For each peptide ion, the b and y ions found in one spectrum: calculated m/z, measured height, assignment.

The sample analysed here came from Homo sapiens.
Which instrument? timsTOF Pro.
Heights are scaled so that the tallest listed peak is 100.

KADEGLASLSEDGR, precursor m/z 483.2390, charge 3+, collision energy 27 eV
476.21 42 y_4
501.23 23 b_5
551.27 24 b_11 2+
563.24 30 y_5
614.31 30 b_6
676.33 100 y_6
685.35 32 b_7
763.36 25 y_7
772.38 26 b_8
834.40 52 y_8
885.47 33 b_9

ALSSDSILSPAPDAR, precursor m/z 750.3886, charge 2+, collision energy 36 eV
458.24 68 y_4
529.27 30 y_5
561.25 36 b_6
626.33 66 y_6
674.34 36 b_7
713.36 100 y_7
826.44 28 y_8
874.45 63 b_9
1026.56 46 y_10
1141.58 60 y_11
1228.62 26 y_12
1315.65 34 y_13

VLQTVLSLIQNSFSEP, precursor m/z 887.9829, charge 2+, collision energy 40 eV
341.22 5 b_3
442.27 69 b_4
479.21 92 y_4
541.33 56 b_5
566.25 28 y_5
654.42 17 b_6
808.35 18 y_7
854.53 100 b_8
921.43 34 y_8
967.62 35 b_9
1095.68 15 b_10
1296.75 5 b_12

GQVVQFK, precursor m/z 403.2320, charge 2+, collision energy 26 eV
294.18 32 y_2
422.24 38 y_3
512.28 100 b_5
521.31 16 y_4
620.38 55 y_5

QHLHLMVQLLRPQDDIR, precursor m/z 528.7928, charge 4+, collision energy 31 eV
288.20 34 y_2
379.21 49 b_3
403.23 33 y_3
450.24 64 y_7 2+
506.78 48 y_8 2+
516.27 50 b_4
518.26 36 y_4
563.32 38 y_9 2+
627.35 25 y_10 2+
629.35 28 b_5
676.89 64 y_11 2+
742.41 100 y_12 2+
743.37 42 y_6
855.47 34 b_14 2+
859.46 29 b_7

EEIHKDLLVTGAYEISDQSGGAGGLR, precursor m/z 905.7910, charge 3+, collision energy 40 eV
402.25 100 y_4
473.28 31 y_5
530.30 44 y_6
587.33 46 y_7
589.82 31 b_10 2+
618.34 39 b_11 2+
653.85 67 b_12 2+
674.36 21 y_8
705.34 50 y_14 2+
735.39 80 b_13 2+
740.85 44 y_15 2+
752.36 24 b_6
769.37 53 y_16 2+
799.91 71 b_14 2+
802.42 19 y_9
856.45 31 b_15 2+
865.44 21 b_7
869.42 39 y_18 2+
917.44 44 y_10
978.53 29 b_8
1004.48 54 y_11
1021.51 36 b_18 2+
1077.59 34 b_9
1117.56 32 y_12
1178.64 28 b_10
1186.07 34 b_23 2+
1246.60 4 y_13
1306.70 31 b_12
1409.67 15 y_14
1537.72 25 y_16

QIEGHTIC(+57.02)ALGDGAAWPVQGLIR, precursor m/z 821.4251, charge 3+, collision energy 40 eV
390.21 10 b_7 2+
391.75 20 y_7 2+
458.31 6 y_4
484.79 20 y_8 2+
505.74 16 b_9 2+
562.28 3 b_10 2+
565.27 8 b_5
586.37 12 y_5
590.79 20 b_11 2+
648.31 28 b_12 2+
666.32 22 b_6
676.82 17 b_13 2+
685.44 8 y_6
712.34 14 b_14 2+
747.85 19 b_15 2+
762.42 13 y_15 2+
779.40 8 b_7
782.49 100 y_7
840.89 14 b_16 2+
842.44 3 y_16 2+
939.44 15 b_8
968.57 28 y_8
1010.47 7 b_9
1039.60 23 y_9
1110.64 9 y_10
1123.56 5 b_10
1167.66 5 y_11
1180.58 9 b_11
1295.60 5 b_12
1339.71 7 y_13
1423.66 5 b_14
1494.70 4 b_15

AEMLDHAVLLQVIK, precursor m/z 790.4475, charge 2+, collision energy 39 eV
260.20 69 y_2
332.13 100 b_3
359.27 38 y_3
445.21 61 b_4
487.32 49 y_4
560.24 49 b_5
600.41 84 y_5
697.30 42 b_6
713.49 60 y_6
768.33 75 b_7
812.56 36 y_7
867.40 61 b_8
883.60 39 y_8
980.49 94 b_9
1020.66 34 y_9
1093.57 38 b_10
1135.68 33 y_10
1221.63 36 b_11
1248.77 26 y_11
1320.70 31 b_12
1379.81 5 y_12

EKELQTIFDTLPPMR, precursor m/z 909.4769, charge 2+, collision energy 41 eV
258.14 100 b_2
403.21 50 y_3
500.26 59 y_4
500.27 40 b_4
613.35 59 y_5
628.33 43 b_5
714.40 69 y_6
729.38 70 b_6
842.46 67 b_7
976.49 7 y_8
1089.58 46 y_9
1190.62 17 y_10
1318.68 39 y_11
1318.69 56 b_11

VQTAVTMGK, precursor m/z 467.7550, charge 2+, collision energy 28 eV
228.13 68 b_2
335.17 95 y_3
400.22 70 b_4
436.22 34 y_4
535.29 77 y_5
606.33 27 y_6
707.38 100 y_7
835.43 24 y_8

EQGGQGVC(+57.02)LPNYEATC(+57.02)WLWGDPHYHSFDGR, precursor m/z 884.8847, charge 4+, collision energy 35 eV
558.25 86 y_9 2+
581.27 57 y_5
644.28 100 y_11 2+
656.30 50 b_7
718.33 44 y_6
737.32 64 y_12 2+
816.33 57 b_8
881.39 62 y_7
886.90 42 y_14 2+
929.41 40 b_9
966.92 43 y_15 2+
1017.44 51 y_16 2+
1052.96 71 y_17 2+
1115.50 45 y_9
1117.48 42 y_18 2+
1140.51 20 b_11
1256.03 39 y_20 2+
1287.55 67 y_11
1304.56 51 y_21 2+
1503.65 14 b_14

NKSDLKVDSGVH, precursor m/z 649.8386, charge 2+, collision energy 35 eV
312.17 73 y_3
399.20 63 y_4
445.20 97 b_4
558.29 100 b_5
741.39 75 y_7
854.47 83 y_8
969.50 76 y_9

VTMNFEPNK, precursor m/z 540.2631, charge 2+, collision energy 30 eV
358.21 73 y_3
446.21 52 b_4
487.25 37 y_4
634.32 62 y_5
748.36 98 y_6
879.40 100 y_7
980.45 94 y_8